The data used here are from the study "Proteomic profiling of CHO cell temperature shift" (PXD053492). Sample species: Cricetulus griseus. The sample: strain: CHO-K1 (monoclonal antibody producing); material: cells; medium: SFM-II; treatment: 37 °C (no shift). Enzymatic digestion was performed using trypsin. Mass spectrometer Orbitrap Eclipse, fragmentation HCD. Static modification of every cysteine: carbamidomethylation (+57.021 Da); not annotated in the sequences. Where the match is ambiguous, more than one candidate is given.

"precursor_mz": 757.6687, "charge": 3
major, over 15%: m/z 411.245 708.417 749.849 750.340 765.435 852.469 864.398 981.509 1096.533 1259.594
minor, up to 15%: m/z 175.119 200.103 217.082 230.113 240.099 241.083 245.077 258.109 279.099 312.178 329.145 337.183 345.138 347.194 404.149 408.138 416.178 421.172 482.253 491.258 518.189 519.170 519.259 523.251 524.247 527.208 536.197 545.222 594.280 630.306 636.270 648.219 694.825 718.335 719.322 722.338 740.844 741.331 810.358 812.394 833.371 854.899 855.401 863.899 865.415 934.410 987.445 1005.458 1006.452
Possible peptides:
  SEQAEPPAAADAQATDQNEAEK, probability 90%
Molecular formula: C91H143N27O41 | Theoretical neutral mass: 2269.9935 Da | Precursor mass error: -4.1 ppm | Explained intensity: 16% | Backbone bonds with an ion: 10 of 21 | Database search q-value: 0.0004 | Protein: Na(+)/H(+) exchange regulatory cofactor NHE-RF (Slc9a3r1, G3GTH2)
Fragment matches: 217.082 b2; 345.138 b3; 347.194 y3; 416.178 b4; 527.208 b5-H2O; 545.222 b5; 718.335 y6; 810.358 b8; 833.371 y7; 854.899 y17-H2O++; 863.899 y17++; 864.398 y17++ M+1; 934.410 y8; 987.445 y9-H2O; 1005.458 y9